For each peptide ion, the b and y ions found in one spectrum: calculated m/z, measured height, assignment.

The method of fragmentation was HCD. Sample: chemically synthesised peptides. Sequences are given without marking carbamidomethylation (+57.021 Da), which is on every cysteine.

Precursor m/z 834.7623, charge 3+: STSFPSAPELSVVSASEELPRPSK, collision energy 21
189.087 5 b2
276.119 4 b3
423.187 6 b4
678.309 2 b7
743.399 10 y14^2
912.989 14 y17^2
948.507 3 y18^2
992.023 7 y19^2
1040.550 100 y20^2
1114.084 4 y21^2
1157.600 7 y22^2

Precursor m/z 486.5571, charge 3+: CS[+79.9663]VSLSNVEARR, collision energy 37
175.119 21 y1
201.632 5 y3^2
315.688 3 y5^2
328.036 2 b2
372.709 4 y6^2
402.257 6 y3
416.225 28 y7^2
472.767 23 y8^2
516.283 100 y9^2
531.300 4 y4
565.817 13 y10^2
630.368 2 y5
649.317 1 y11^2
744.411 2 y6
831.443 5 y7

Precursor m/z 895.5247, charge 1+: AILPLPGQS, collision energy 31
185.128 5 b2
234.108 5 y2
291.130 3 y3
298.213 6 b3
388.183 100 y4
395.265 12 b4
501.267 3 y5
508.349 2 b5
598.320 23 y6
711.404 6 y7

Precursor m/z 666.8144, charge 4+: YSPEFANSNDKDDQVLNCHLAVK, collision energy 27
147.113 11 y1
243.135 3 y6^3
246.181 5 y2
251.103 30 b2
317.218 5 y3
477.763 8 y8^2
552.279 3 y14^3
567.361 5 y5
648.840 5 y11^2
657.318 5 y17^3
680.997 5 y18^3
706.354 5 y12^2
727.392 5 y6
730.020 22 y19^3
770.401 5 y13^2
773.034 8 y20^3
805.385 100 y21^3
834.396 11 y22^3
841.435 14 y7
928.452 3 y16^2
954.519 11 y8
985.473 5 y17^2
1020.992 5 y18^2
1094.526 14 y19^2

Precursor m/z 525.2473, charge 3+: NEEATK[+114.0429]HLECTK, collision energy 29
147.113 8 y1
244.093 23 b2
248.160 5 y2
373.135 7 b3
394.192 6 y6^2
408.191 10 y3
515.261 12 y7^2
537.234 13 y4
565.785 26 y8^2
583.775 2 b9^2
601.303 55 y9^2
650.318 18 y5
665.825 100 y10^2
730.346 35 y11^2
787.377 20 y6
1029.515 3 y7

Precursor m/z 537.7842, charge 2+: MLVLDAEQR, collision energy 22
175.119 3 y1
245.132 100 b2
303.178 5 y2
344.200 54 b3
415.722 21 y7^2
432.220 6 y3
457.284 10 b4
472.264 6 y8^2
503.257 14 y4
572.311 5 b5
618.284 48 y5
643.348 1 b6
731.368 70 y6
830.437 74 y7
943.521 7 y8

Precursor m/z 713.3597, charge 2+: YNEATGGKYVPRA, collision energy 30
278.114 69 b2
343.209 82 y3
407.156 53 b3
424.243 5 y8^2
442.277 23 y4
474.767 27 y9^2
478.193 17 b4
510.285 34 y10^2
574.807 56 y11^2
579.241 5 b5
605.341 48 y5
631.828 65 y12^2
636.262 5 b6
668.836 12 b12^2
733.436 11 y6
790.457 25 y7
821.379 5 b8
847.478 97 y8
948.526 100 y9
984.442 9 b9
1019.563 44 y10
1083.510 15 b10
1148.606 34 y11

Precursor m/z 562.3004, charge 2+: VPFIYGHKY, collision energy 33
182.081 35 y1
197.128 24 b2
310.176 25 y2
344.197 11 b3
390.706 2 y6^2
447.235 15 y3
457.281 3 b4
464.240 4 y7^2
471.763 1 b8^2
504.257 26 y4
512.766 100 y8^2
667.320 49 y5
780.404 53 y6
927.472 57 y7
942.520 3 b8
1024.525 18 y8

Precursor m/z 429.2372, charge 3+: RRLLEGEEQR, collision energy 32
157.108 11 b2^2
175.119 36 y1
270.192 5 b4^2
303.178 80 y2
334.714 21 b5^2
363.224 11 b6^2
427.746 48 b7^2
432.220 34 y3
492.267 100 b8^2
556.296 24 b9^2
561.263 15 y4
565.302 39 y9^2
618.284 77 y5
747.327 28 y6
860.411 7 y7
973.495 7 y8

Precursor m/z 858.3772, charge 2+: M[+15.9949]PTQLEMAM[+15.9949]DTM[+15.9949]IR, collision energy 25
175.119 18 y1
245.095 45 b2
474.202 9 b4
536.286 18 y4
587.286 27 b5
651.313 27 y5
716.328 27 b6
784.859 18 y13^2
798.348 45 y6
869.386 82 y7
1000.426 82 y8
1129.469 100 y9
1242.553 73 y10
1370.611 36 y11
1471.659 9 y12

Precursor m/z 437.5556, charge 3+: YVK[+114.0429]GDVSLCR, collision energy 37
175.119 26 y1
224.620 1 y3^2
263.139 9 b2
268.136 1 y4^2
335.150 55 y2
432.217 2 b7^2
448.234 49 y3
505.277 8 b3
535.266 100 y4
562.298 1 b4
634.334 19 y5
677.325 4 b5
749.361 7 y6
776.394 2 b6
806.383 25 y7

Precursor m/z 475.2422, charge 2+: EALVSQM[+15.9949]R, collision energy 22
175.119 1 y1
201.087 24 b2
314.171 18 b3
318.660 11 y5^2
322.154 4 y2
375.202 14 y6^2
410.721 2 y7^2
413.239 6 b4
450.213 9 y3
537.245 100 y4
636.313 36 y5
749.397 11 y6

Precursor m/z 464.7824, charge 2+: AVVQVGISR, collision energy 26
171.113 57 b2
175.119 19 y1
262.151 10 y2
270.181 20 b3
330.195 10 y6^2
375.235 5 y3
379.730 41 y7^2
398.240 17 b4
429.264 2 y8^2
432.257 80 y4
497.308 5 b5
531.325 91 y5
554.330 2 b6
659.383 97 y6
758.452 100 y7
857.520 2 y8

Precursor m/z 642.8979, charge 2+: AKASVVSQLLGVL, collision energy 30
132.102 35 y1
200.139 12 b2
231.170 32 y2
271.176 3 b3
288.192 12 y3
358.208 5 b4
401.276 18 y4
442.764 9 b9^2
457.277 21 b5
527.816 12 b11^2
556.345 27 b6
577.351 4 b12^2
642.419 12 y6
643.377 23 b7
729.451 2 y7
771.436 24 b8
884.520 45 b9
997.604 32 b10
1054.625 100 b11
1153.694 12 b12